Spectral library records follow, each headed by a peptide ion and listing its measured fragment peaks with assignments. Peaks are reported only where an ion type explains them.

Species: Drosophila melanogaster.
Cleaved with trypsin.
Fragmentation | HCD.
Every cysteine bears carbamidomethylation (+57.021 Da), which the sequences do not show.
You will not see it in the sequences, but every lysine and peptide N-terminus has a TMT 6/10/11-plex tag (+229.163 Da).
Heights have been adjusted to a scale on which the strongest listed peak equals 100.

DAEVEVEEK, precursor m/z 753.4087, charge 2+
201.087 9 AE internal
229.118 6 EV internal
230.170 100 cleaved tag
345.197 42 b(1)
376.275 24 y(1)
388.239 21 a(2)
416.234 18 b(2)
505.319 18 y(2)
517.282 23 a(3)
545.277 76 b(3)
616.350 22 y(3)-H2O
644.346 20 b(4)
733.429 11 y(4)
745.393 11 a(5)
773.389 38 b(5)
Assignment confidence: secure, 99%

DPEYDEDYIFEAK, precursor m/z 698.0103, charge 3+
102.055 9 imm(E)
120.081 37 imm(F)
136.076 100 imm(Y)
217.082 7 DE-CO internal
227.066 7 DE-H2O internal
227.103 5 PE internal
230.170 47 cleaved tag
245.077 9 DE internal
249.124 7 FE-CO internal
251.103 3 YD-CO internal
277.118 4 FE internal
279.098 7 YD internal
317.203 5 a(1)
345.197 52 b(1)
360.104 5 DED internal
376.275 29 y(1)
442.250 4 b(2)
447.312 44 y(2)
543.298 7 a(3)
558.346 5 y(3)-H2O
571.292 35 b(3)
576.355 16 y(3)
706.362 7 a(4)
723.425 18 y(4)
734.357 9 b(4)
849.382 18 b(5)
978.425 5 b(6)
1075.438 3 b(7)-H2O
1093.454 33 b(7)
1256.516 3 b(8)
Assignment confidence: secure, 99%

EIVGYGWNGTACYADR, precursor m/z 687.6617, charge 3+
133.043 8 imm(C(cam))
136.076 65 imm(Y)
158.093 7 y(1)-NH3
159.092 100 imm(W)
175.119 47 y(1)
216.114 8 GW-CO internal
230.171 41 cleaved tag
232.076 5 AC internal
244.109 8 GW internal
273.120 6 y(2)-NH3
290.146 5 y(2)
331.219 12 a(1)
344.157 5 y(3)-NH3
359.214 32 b(1)
361.184 7 y(3)
444.304 12 a(2)
472.298 38 b(2)
524.248 14 y(4)
571.367 29 b(3)
628.389 58 b(4)
684.278 19 y(5)
755.316 22 y(6)
763.458 22 a(5)
791.450 21 b(5)
848.474 45 b(6)
856.364 9 y(7)
913.385 22 y(8)
1010.403 9 y(9)-NH3
1027.428 16 y(9)
Assignment confidence: secure, 99%

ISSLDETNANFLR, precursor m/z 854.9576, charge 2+
102.055 5 imm(E)
112.087 5 imm(R-NH3)
120.081 21 imm(F)
158.092 16 y(1)-NH3
175.072 4 SS internal
175.119 35 y(1)
186.087 10 NA internal
216.098 6 TN internal
229.118 4 LD internal
230.170 100 cleaved tag
245.077 8 DE internal
271.177 7 y(2)-NH3
288.203 4 y(2)
315.259 20 a(1)
316.149 3 SLD internal
343.254 17 b(1)
403.182 6 SSLD internal
418.245 4 y(3)-NH3
430.287 8 b(2)
435.271 4 y(3)
489.323 4 a(3)
517.318 13 b(3)
532.289 3 y(4)-NH3
620.353 3 y(5)
630.403 8 b(4)
745.430 22 b(5)
835.443 8 y(7)
874.473 14 b(6)
946.476 4 y(8)-H2O
957.512 3 b(7)-H2O
964.485 10 y(8)
975.519 6 b(7)
1366.663 5 y(12)
Assignment confidence: secure, 99%

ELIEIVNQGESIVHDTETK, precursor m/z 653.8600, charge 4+
110.072 24 imm(H)
173.129 4 SI-CO internal
187.072 3 GE internal
201.124 2 SI internal
209.140 2 VH-CO internal
214.119 3 VN internal
230.170 11 cleaved tag
237.135 5 VH internal
243.109 8 NQ internal
253.094 11 HD internal
256.093 4 GES-H2O internal
274.104 6 GES internal
331.218 2 a(1)
352.162 3 VHD internal
354.142 2 HDT internal
359.213 16 b(1)
376.277 10 y(1)
444.303 5 a(2)
459.314 3 y(2)-H2O
471.250 3 y(6)-H2O 2+
472.298 34 b(2)
477.325 15 y(2)
480.255 14 y(6) 2+
529.790 4 y(7) 2+
557.388 5 a(3)
585.383 32 b(3)
588.358 2 y(3)-H2O
606.368 8 y(3)
629.847 2 y(9) 2+
686.431 9 a(4)
689.405 3 y(4)-H2O
707.416 22 y(4)
714.426 100 b(4)
722.879 6 y(11) 2+
799.516 5 a(5)
804.434 4 y(5)-H2O
809.499 2 b(5)-H2O
822.443 31 y(5)
827.510 32 b(5)
926.579 6 b(6)
941.491 3 y(6)-H2O
959.503 26 y(6)
1058.571 10 y(7)
Assignment confidence: secure, 99%

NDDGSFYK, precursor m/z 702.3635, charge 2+
120.081 10 imm(F)
230.170 100 cleaved tag
344.214 12 b(1)
376.276 16 y(1)
459.241 22 b(2)
539.340 11 y(2)
574.267 19 b(3)
631.288 7 b(4)
686.408 5 y(3)
690.326 16 a(5)
718.320 9 b(5)
830.466 6 y(5)
837.395 8 a(6)
865.390 8 b(6)
Assignment confidence: secure, 99%